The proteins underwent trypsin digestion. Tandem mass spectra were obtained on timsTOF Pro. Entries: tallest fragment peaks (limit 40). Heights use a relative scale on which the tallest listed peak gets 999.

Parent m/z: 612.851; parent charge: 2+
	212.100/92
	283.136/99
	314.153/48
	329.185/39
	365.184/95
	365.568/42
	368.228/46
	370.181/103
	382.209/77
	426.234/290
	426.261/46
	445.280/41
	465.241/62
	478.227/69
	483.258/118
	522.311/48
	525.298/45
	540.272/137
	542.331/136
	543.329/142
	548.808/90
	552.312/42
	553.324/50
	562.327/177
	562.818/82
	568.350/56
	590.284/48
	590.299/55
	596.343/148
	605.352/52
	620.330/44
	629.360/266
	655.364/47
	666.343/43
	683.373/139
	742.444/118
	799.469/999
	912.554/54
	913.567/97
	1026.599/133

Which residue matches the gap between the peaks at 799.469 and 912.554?
They sit 113.085 apart, and that matches leucine or isoleucine (L/I) (residue mass 113.084).

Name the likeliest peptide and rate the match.
TPNIGISPANLK, 0.99

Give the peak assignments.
{"382.209": "int PNIG", "426.234": "b4", "445.280": "y4", "465.241": "b5-H2O", "483.258": "b5", "525.298": "y5-NH3", "542.331": "y5", "553.324": "y11-H2O++", "562.327": "y11++", "568.350": "a6", "596.343": "b6", "629.360": "y6", "666.343": "b7-NH3", "683.373": "b7", "742.444": "y7", "799.469": "y8", "912.554": "y9", "1026.599": "y10"}

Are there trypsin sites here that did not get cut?
Missed sites: 0.